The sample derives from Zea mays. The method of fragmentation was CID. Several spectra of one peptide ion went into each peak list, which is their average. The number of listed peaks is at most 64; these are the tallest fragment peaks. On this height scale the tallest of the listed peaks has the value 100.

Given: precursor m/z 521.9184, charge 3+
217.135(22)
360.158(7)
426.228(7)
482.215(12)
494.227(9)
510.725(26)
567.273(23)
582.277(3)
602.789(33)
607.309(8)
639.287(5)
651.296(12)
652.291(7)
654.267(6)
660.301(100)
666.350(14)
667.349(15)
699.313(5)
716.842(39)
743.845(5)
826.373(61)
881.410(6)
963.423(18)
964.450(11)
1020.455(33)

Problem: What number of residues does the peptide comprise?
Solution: Number of residues: 13.

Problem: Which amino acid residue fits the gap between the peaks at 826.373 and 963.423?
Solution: The spacing comes out at 137.050. That corresponds to histidine (H), residue mass 137.059.

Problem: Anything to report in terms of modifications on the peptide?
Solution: Yes, carbamidomethylation on C8.

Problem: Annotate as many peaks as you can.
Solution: 666.350 [y5], 826.373 [y6 +C[Carbamidomethyl]], 963.423 [y7 +H], 482.215 [y7 2+], 1020.455 [y8 +G], 510.725 [y8 2+], 567.273 [y9 2+ +L], 602.789 [y10 2+ +A], 660.301 [y11 2+ +D], 716.842 [y12 2+ +I], 360.158 [b3 +MID], 651.296 [y11-H2O 2+], 217.135 [a2]

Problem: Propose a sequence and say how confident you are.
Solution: MIDALGHC[Carbamidomethyl]LNTYR
Confidence in the match: 99%